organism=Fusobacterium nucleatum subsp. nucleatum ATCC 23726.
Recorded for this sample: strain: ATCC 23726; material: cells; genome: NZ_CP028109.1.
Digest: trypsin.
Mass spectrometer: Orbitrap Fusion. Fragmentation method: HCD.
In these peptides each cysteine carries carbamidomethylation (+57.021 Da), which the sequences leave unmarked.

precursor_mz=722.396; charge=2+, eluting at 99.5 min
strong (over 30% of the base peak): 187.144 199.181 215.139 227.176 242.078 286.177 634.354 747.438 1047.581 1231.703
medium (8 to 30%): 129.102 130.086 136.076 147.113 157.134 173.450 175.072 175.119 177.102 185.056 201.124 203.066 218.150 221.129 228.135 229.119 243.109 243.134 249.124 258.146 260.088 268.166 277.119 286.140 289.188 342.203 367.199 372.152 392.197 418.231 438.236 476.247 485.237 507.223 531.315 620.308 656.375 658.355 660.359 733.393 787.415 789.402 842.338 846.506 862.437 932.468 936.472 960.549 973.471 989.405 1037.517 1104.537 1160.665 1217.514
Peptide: ILINQELLDNMK (prob. 0.99)
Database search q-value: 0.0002; Species: Fusobacterium nucleatum; Neutral mass: 1442.777 Da; Order taken from the database: N4-Q5, N10-M11
Fragment ions: 129.102 (y1-H2O); 130.086 (y1-NH3); 147.113 (y1); 199.181 (a2); 227.176 (b2); 342.203 (internal LLD); 367.199 (y6(2+)); 372.152 (internal NQE); 392.197 (y3); 485.237 (internal INQE); 507.223 (y4); 620.308 (y5); 733.393 (y6); 862.437 (y7); 973.471 (y8-NH3); 1104.537 (y9)
Looks chimeric with: DSGFTFEELEAAK (2+, m/z 722.34): 203.066 (b2); 218.150 (y2); 260.088 (b3); 289.188 (y3); 418.231 (y4); 531.315 (y5); 660.359 (y6); 789.402 (y7); 936.472 (y8); 1037.517 (y9)